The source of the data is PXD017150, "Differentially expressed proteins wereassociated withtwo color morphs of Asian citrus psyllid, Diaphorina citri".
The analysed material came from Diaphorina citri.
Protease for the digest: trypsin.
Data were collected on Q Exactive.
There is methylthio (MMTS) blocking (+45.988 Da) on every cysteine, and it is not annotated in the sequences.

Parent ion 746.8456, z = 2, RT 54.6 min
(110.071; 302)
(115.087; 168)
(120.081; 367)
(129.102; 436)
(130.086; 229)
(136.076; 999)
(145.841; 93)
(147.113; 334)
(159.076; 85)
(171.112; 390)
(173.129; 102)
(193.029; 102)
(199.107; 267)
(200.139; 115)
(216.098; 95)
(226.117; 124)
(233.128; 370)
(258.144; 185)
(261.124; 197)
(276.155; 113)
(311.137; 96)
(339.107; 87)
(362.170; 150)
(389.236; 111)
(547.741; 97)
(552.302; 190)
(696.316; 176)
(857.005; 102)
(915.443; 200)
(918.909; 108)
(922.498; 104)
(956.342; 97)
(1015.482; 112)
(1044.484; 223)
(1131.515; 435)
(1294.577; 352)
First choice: TPYSEFSEYLEK [near certain]
Modified residues: none
Elemental formula: C69H97N13O24
Precursor error: -0.2 ppm
Bonds covered: 9 of 11
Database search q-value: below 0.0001
Taxon: Diaphorina citri
Neutral mass: 1491.677 Da
Identified fragments: 120.08 (immonium F); 129.10 (y1-H2O+); 130.09 (y1-NH3+); 136.08 (immonium Y); 147.11 (y1+); 171.11 (a2+); 199.11 (b2+); 233.13 (internal PY-CO); 258.14 (y2-H2O+); 261.12 (internal PY); 276.16 (y2+); 362.17 (b3+); 389.24 (y3+); 552.30 (y4+); 696.32 (y11++); 915.44 (y7+); 1044.48 (y8+); 1131.52 (y9+); 1294.58 (y10+)